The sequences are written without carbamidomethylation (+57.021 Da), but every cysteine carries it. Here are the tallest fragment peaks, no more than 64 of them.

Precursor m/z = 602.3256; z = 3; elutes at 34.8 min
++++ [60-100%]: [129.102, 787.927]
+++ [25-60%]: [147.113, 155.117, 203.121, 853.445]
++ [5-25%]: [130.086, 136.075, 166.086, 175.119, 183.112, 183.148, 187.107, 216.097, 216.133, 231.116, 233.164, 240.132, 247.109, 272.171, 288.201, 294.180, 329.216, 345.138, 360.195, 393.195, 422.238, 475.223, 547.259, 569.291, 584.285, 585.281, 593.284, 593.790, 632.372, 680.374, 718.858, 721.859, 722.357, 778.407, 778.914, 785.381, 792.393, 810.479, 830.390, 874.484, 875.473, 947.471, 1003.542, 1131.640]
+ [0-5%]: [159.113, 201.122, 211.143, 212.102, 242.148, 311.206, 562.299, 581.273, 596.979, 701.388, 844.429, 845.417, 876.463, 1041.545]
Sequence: VMSQEVKKENPLQFK
Confidence: 99%
PTMs: none
Calculated monoisotopic mass: 1803.9553 Da
Explained intensity: 52%
Order not shown by the fragments: S3-Q4, E5-V6, E9-N10, P11-L12
Peak identities: {"y1-H2O": 129.102, "y1-NH3": 130.086, "y1": 147.113, "a2": 203.121, "b2": 231.116, "y2": 294.180, "int. SQE": 345.138, "b7-NH3²⁺": 393.195, "y3": 422.238, "y5": 632.372, "y11²⁺": 680.374, "y13-H2O²⁺": 778.914, "b7-NH3": 785.381, "y13²⁺": 787.927, "y14-H2O²⁺": 844.429, "y14²⁺": 853.445, "y7": 875.473, "y8": 1003.542, "b9-H2O": 1041.545, "y9": 1131.640}

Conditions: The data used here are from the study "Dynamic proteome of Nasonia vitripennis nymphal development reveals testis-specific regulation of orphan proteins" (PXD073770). The biological source of the sample is Nasonia vitripennis. Protein cleavage by trypsin. Tandem mass spectra were obtained on Q Exactive HF.